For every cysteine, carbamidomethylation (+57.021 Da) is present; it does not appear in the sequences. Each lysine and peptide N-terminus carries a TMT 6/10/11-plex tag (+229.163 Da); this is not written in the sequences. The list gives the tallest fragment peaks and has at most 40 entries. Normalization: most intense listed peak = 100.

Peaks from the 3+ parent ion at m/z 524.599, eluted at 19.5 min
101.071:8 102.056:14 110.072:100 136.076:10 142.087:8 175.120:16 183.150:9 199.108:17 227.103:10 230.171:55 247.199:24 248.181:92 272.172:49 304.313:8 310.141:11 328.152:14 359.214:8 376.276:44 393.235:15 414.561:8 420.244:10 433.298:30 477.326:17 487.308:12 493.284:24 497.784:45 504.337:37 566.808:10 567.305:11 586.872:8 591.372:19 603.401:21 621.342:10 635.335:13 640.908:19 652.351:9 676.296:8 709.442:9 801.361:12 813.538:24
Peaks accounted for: y1 +K at 376.276 | y2 +G at 433.298 | b1 +Y at 393.235 | imm. E at 102.056 | imm. Y at 136.076 | cleaved tag at 230.171
Possible peptides: {"YPGSGDGEM(ox)GK": "fairly high, 90%"}
PTMs: oxidation on M9
Formula: C61[13C]8H108N14[15N]2O23S
Intensity explained: 19%
Cleavages seen: 3 of 10
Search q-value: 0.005
Protein: GDP-mannose 4,6 dehydratase (Gmds, F7FFK9)
Location: 11-21
Organism: Rattus norvegicus

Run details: Sampled organism(s): Rattus norvegicus. Recorded for this sample: material: adenohypophysis; multiplexed conditions: negative control and GnRH (gonadorelin) treated. Proteins were digested with trypsin. Instrument: Q Exactive HF; fragmentation: HCD.